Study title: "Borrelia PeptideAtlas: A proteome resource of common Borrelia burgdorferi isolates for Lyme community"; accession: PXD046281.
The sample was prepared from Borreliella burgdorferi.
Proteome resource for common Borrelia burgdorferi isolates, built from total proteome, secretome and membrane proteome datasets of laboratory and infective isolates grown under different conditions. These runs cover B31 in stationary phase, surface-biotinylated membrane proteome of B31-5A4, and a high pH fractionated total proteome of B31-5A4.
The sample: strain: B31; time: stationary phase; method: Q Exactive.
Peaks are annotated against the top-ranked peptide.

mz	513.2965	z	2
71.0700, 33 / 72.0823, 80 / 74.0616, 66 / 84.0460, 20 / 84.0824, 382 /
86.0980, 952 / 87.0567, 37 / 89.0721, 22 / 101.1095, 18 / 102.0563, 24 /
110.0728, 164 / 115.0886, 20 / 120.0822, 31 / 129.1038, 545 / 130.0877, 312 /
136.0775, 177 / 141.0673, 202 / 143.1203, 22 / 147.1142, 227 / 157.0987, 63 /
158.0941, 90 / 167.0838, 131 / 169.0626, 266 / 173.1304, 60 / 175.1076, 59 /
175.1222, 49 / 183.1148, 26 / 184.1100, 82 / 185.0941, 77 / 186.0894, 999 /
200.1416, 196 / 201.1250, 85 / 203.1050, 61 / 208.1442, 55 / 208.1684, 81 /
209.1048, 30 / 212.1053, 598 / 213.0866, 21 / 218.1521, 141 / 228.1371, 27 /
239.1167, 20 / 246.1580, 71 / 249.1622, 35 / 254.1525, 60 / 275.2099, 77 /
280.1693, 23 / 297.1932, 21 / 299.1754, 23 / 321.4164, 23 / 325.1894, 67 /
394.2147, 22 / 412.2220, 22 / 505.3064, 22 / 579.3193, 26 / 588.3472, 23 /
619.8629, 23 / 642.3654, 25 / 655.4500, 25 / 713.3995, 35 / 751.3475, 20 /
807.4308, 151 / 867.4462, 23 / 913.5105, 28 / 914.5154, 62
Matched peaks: none made
Candidate sequences: no peptide assigned